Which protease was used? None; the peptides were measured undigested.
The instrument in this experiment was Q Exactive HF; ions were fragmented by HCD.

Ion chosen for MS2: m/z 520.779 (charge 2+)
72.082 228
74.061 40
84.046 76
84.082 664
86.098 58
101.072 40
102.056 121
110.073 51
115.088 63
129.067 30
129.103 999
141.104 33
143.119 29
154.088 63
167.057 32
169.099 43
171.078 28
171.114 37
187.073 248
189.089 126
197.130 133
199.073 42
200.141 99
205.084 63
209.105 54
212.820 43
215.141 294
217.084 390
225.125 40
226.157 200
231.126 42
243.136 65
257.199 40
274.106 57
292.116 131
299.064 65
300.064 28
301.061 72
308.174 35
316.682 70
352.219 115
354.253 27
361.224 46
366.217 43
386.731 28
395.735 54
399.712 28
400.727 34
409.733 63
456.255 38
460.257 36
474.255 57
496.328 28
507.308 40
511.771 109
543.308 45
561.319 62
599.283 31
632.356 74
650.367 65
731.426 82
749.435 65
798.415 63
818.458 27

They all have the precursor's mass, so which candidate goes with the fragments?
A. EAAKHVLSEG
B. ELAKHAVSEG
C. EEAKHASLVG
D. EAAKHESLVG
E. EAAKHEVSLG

Candidate B. Matched b and y ions per candidate: 4 for A, 9 for B, 1 for C, 1 for D and 1 for E.

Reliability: almost certain
Marked peaks: immonium V = 72.082; immonium E-H2O = 84.046; immonium K-NH3 = 84.082; immonium L/I = 86.098; a1 = 102.056; immonium H = 110.073; y2-H2O = 187.073; y2 = 205.084; a2 = 215.141; b2-H2O = 225.125; b2 = 243.136; y3-H2O = 274.106; y3 = 292.116; int HAV = 308.174; b6-H2O 2+ = 316.682; b7-H2O 2+ = 366.217; y8 2+ = 399.712; b8-H2O 2+ = 409.733; y9 2+ = 456.255; b9-H2O 2+ = 474.255; parent-H2O 2+ = 511.771; b5-H2O = 561.319; y6 = 599.283; b6-H2O = 632.356; b6 = 650.367; b7-H2O = 731.426; b7 = 749.435; y8 = 798.415; b8-H2O = 818.458